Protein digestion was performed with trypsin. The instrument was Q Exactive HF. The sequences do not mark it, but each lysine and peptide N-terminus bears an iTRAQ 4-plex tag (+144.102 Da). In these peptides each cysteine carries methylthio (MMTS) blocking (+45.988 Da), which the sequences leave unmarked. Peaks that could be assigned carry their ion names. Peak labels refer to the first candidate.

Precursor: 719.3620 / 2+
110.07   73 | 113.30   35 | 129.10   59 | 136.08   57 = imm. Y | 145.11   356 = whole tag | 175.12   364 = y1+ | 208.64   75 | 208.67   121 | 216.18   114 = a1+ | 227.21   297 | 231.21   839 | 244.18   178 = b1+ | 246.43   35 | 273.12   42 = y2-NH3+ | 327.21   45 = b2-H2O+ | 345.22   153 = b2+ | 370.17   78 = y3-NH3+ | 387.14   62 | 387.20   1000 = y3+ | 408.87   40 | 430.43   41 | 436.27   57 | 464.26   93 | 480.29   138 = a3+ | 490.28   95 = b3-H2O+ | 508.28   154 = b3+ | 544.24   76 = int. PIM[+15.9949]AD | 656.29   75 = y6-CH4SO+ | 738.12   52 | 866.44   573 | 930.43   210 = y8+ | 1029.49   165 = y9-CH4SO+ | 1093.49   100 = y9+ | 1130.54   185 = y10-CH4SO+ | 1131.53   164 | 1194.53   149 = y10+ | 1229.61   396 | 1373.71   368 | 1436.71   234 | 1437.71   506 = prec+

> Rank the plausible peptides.
#1 VTYPIM[+15.9949]ADPDR | 0.99

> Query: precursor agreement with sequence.
The computed m/z is 719.3619; the error is therefore +0.2 ppm.

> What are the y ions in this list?
y1, y3, y8, y9 and y10.

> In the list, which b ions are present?
b1, b2 and b3.

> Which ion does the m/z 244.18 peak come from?
The ion at m/z 244.18 is b1+, corresponding to the first residue (V), charge 1+.